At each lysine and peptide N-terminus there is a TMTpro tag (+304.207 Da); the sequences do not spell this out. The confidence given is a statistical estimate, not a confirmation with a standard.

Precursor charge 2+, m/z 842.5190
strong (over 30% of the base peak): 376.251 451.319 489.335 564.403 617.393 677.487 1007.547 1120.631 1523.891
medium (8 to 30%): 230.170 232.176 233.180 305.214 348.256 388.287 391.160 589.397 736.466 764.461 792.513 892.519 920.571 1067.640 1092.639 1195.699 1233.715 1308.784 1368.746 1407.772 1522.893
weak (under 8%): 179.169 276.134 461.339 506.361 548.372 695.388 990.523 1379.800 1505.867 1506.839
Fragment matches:
m/z 451.319: y1
m/z 376.251: b1
m/z 1007.547: b6
m/z 617.393: b3
m/z 489.335: b2
m/z 1120.631: b7
m/z 677.487: y3
m/z 564.403: y2
m/z 305.214: cleaved tag
m/z 1233.715: b8
m/z 1067.640: y6
m/z 348.256: a1
m/z 764.461: b4
m/z 792.513: y4
m/z 892.519: b5
m/z 920.571: y5
m/z 1195.699: y7
m/z 391.160: int(FQD)
m/z 1308.784: y8
m/z 589.397: a3
m/z 736.466: a4
m/z 1092.639: a7
m/z 461.339: a2
m/z 276.134: int(QF)
m/z 990.523: b6-NH3
Candidate: ALQFQDLIK
Posterior probability: 0.99
Modifications: only the fixed ones
Chemical formula: C66[13C]14H132N14[15N]4O20
Precursor error: +1.1 ppm
Intensity explained: 77%
Backbone bonds with an ion: 8 of 8
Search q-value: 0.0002
Source protein: Immunity-related GTPase family M protein 3 (Igtp, Q9DCE9)
Residues: 345-353
Organism: Mus musculus
Order taken from the database: none

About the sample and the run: Source species: Mus musculus. Sample details: strain: C57BL/6J; genotype: wild type; mixed in run: ages 6, 15, 24 and 30 months. Digestion of the proteins employed trypsin. Instrument used: Orbitrap Fusion Lumos.